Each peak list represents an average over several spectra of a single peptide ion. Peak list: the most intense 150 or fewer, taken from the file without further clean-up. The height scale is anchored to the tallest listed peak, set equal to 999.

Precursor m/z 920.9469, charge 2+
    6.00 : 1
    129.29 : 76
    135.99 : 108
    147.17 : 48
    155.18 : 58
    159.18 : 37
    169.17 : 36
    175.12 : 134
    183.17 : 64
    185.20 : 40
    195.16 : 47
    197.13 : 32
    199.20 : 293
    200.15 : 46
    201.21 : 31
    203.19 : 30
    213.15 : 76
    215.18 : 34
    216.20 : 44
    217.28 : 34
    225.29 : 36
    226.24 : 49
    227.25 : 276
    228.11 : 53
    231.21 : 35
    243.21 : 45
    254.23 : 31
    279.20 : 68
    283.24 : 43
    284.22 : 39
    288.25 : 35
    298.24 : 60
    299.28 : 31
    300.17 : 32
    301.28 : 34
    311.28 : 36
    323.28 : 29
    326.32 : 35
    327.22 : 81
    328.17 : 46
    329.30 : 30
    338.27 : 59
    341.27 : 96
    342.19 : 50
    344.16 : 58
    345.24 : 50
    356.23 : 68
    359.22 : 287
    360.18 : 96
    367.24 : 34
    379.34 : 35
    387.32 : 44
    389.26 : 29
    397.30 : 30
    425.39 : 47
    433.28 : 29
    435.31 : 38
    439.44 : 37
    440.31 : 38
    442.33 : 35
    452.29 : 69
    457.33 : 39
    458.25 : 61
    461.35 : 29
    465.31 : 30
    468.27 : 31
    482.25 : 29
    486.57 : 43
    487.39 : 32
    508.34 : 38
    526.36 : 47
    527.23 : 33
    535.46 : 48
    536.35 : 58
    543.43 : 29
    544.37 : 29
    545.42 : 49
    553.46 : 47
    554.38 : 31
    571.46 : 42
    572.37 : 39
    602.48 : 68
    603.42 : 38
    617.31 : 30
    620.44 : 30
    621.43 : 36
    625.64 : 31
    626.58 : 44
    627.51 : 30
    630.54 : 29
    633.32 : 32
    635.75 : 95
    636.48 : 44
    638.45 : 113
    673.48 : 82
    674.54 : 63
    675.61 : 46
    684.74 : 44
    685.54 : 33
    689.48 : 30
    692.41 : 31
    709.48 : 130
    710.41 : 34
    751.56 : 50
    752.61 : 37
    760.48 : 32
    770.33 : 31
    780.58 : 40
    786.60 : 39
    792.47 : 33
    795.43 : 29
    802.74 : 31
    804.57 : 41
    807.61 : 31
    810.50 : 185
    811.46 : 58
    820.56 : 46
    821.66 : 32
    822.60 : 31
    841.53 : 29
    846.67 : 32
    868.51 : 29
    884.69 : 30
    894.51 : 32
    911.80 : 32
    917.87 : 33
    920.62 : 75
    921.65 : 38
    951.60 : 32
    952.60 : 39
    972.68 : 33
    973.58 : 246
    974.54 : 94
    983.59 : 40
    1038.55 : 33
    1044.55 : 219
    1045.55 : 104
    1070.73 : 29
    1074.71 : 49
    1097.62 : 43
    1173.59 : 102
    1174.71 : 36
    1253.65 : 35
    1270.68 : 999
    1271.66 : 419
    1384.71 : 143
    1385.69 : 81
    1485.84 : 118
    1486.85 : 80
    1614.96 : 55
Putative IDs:
1) LLETNPEAYTAWNYR 99%
Modifications: none | Formula: C84H121N21O26 | Calculated mass: 1839.8792 Da | Explained intensity: 47% | Cleavages seen: 12 of 14
Peak assignments: 135.99 -> Imm-Y; 159.18 -> Imm-W; 175.12 -> y1; 199.20 -> a2; 227.25 -> b2; 356.23 -> b3; 435.31 -> y3-NH3; 439.44 -> b4-H2O; 452.29 -> y3; 457.33 -> b4; 543.43 -> a5; 553.46 -> b5-H2O; 571.46 -> b5; 635.75 -> y10(2+); 638.45 -> y4; 692.41 -> y5-NH3; 709.48 -> y5; 710.41 -> y5 M+1; 792.47 -> y6-H2O; 810.50 -> y6; 811.46 -> y6 M+1; 868.51 -> b8; 973.58 -> y7; 974.54 -> y7 M+1; 1044.55 -> y8; 1045.55 -> y8 M+1; 1173.59 -> y9; 1174.71 -> y9 M+1; 1253.65 -> y10-NH3; 1270.68 -> y10; 1271.66 -> y10 M+1; 1384.71 -> y11; 1385.69 -> y11 M+1; 1485.84 -> y12

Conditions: Taxonomy: Zea mays. Fragmentation by HCD. Low-resolution MS/MS; allow 0.5 m/z on fragment masses.